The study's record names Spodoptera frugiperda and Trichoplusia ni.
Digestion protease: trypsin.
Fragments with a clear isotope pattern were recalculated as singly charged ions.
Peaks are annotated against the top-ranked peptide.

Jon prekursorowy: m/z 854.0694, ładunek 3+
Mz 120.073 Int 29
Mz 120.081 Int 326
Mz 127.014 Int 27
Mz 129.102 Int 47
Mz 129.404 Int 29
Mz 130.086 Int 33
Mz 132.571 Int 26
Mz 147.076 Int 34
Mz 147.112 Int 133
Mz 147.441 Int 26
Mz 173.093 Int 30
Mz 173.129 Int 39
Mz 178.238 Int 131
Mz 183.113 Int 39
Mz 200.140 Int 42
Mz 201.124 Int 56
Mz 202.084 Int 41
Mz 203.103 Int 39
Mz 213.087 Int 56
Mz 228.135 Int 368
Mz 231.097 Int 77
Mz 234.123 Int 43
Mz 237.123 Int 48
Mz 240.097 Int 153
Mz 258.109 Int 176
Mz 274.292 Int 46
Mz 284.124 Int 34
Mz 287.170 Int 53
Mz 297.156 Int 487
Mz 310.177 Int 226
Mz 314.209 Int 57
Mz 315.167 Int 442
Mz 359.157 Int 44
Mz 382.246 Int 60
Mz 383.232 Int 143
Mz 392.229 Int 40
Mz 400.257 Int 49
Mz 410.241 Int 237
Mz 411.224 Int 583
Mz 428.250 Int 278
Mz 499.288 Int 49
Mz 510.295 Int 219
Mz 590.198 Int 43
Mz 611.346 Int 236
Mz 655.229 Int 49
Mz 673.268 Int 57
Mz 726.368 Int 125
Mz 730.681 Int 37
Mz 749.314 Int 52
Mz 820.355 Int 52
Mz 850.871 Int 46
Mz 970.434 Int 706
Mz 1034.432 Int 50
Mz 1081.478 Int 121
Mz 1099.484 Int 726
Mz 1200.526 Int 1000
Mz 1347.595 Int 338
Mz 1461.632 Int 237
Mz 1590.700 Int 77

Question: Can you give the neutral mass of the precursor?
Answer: The m/z less the proton mass (1.00728), all multiplied by 3, is 2559.186 Da.

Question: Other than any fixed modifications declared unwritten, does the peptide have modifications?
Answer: No, none to report.

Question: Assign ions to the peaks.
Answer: 147.112 y1 +K, 310.177 y2 +Y, 411.224 y3 +T, 510.295 y4 +V, 611.346 y5 +T, 726.368 y6 +D, 970.434 y8 +DE, 1099.484 y9 +E, 1200.526 y10 +T, 1347.595 y11 +F, 1461.632 y12 +N, 1590.700 y13 +E, 228.135 b2 +IN, 315.167 b3 +S, 428.250 b4 +I, 129.102 y1-18, 130.086 y1-17, 147.076 y2-17^2, 1081.478 y9-18, 850.871 y14-18^2, 297.156 b3-18, 410.241 b4-18, 200.140 a2, 287.170 a3, 400.257 a4, 173.093 int(AT), 173.129 int(SI-28), 183.113 int(SI-18), 201.124 int(SI), 202.084 int(NS), 203.103 int(TE-28), 213.087 int(TE-18), 231.097 int(TE), 240.097 int(EQ-18), 258.109 int(EQ), 314.209 int(SII), 359.157 int(TEQ), 120.081 imm F

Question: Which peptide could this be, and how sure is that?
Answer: {"INSIIATEQENFTEDEDTVTYK": 0.99}

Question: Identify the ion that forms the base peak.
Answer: At m/z 1200.526: y10, corresponding to the last 10 residues (TEDEDTVTYK), charge 1+.

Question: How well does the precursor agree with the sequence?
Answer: The calculated m/z is 854.0694, so the error is 0.0 ppm.